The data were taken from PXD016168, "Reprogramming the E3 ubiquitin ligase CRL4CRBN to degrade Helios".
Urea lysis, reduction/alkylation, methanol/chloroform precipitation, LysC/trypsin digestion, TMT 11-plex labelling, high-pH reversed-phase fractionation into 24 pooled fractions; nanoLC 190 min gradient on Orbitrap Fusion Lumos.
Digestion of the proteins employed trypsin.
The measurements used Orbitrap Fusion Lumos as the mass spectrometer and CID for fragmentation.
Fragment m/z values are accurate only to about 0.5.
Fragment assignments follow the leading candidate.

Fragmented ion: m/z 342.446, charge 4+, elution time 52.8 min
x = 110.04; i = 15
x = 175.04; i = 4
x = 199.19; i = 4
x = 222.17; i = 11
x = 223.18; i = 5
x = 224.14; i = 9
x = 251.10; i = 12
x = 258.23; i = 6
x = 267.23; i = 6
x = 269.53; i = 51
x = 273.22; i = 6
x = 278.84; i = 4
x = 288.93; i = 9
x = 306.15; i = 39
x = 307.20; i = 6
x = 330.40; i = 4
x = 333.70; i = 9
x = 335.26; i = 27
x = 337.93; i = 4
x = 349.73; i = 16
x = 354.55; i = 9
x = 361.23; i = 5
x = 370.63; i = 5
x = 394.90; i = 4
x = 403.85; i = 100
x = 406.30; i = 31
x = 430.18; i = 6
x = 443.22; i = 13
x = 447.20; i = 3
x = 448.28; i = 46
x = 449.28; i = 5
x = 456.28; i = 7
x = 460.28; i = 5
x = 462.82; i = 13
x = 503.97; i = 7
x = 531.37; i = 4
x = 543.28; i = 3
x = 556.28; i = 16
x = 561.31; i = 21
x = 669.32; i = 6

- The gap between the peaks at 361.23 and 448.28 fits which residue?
  Gap of 87.05 observed, consistent with residue mass 87.03 for serine (S).

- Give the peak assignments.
  110.04 is imm H; 175.04 is y1; 222.17 is y3(2+); 224.14 is y5(3+); 269.53 is y6(3+); 278.84 is y4(2+); 306.15 is y2; 335.26 is y5(2+); 349.73 is b4(2+); 354.55 is b7(3+); 361.23 is b1; 403.85 is y6(2+); 406.30 is b5(2+); 430.18 is b2-18; 443.22 is y3; 448.28 is b2; 449.28 is b2 isotope; 460.28 is y7(2+); 462.82 is b6(2+); 503.97 is y8(2+); 531.37 is b7(2+); 543.28 is b3-18; 556.28 is y4; 561.31 is b3; 669.32 is y5

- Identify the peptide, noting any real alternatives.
    [+229.1629]-MSIHLIHMR, probability 99%